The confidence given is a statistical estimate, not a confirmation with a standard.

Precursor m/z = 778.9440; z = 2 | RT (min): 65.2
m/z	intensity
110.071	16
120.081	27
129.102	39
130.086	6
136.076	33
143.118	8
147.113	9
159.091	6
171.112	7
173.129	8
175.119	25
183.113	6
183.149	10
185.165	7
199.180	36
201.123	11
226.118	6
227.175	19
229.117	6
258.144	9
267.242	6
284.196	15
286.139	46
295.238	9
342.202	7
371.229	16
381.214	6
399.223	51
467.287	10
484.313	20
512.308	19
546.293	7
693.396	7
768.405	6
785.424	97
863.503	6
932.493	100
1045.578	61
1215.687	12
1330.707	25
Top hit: ILDGLIFPQQGTVR - 99%
Formula: C71H117N19O20 | Calculated monoisotopic mass: 1555.8722 Da | Mass error: +0.8 ppm | Share of listed intensity explained: 79% | Observed mass: 1555.873 Da | Order taken from the database: P8-V13
Fragment annotation:
110.071	16	?
120.081	27	F immonium
129.102	39	?
130.086	6	?
136.076	33	?
143.118	8	int GL-CO
147.113	9	?
159.091	6	?
171.112	7	int GL
173.129	8	int TV-CO
175.119	25	y(1)
183.113	6	int TV-H2O
183.149	10	?
185.165	7	?
199.180	36	a(2)
201.123	11	int TV
226.118	6	int PQ
227.175	19	b(2)
229.117	6	int LD
258.144	9	int GTV
267.242	6	?
284.196	15	int GLI
286.139	46	int LDG
295.238	9	?
342.202	7	b(3)
371.229	16	a(4)
381.214	6	b(4)-H2O
399.223	51	b(4)
467.287	10	?
484.313	20	a(5)
512.308	19	b(5)
546.293	7	?
693.396	7	?
768.405	6	y(7)-NH3
785.424	97	y(7)
863.503	6	?
932.493	100	y(8)
1045.578	61	y(9)
1215.687	12	y(11)
1330.707	25	y(12)

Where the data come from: The sample was prepared from Moorella thermoacetica ATCC 39073. Sample conditions: strain: ATCC 39073; material: spores; treatment: sporulation at 55 °C; medium: meat liver agar; extract: total spore protein extract. Digestion enzyme: trypsin. Acquisition: HCD on Exactive Plus.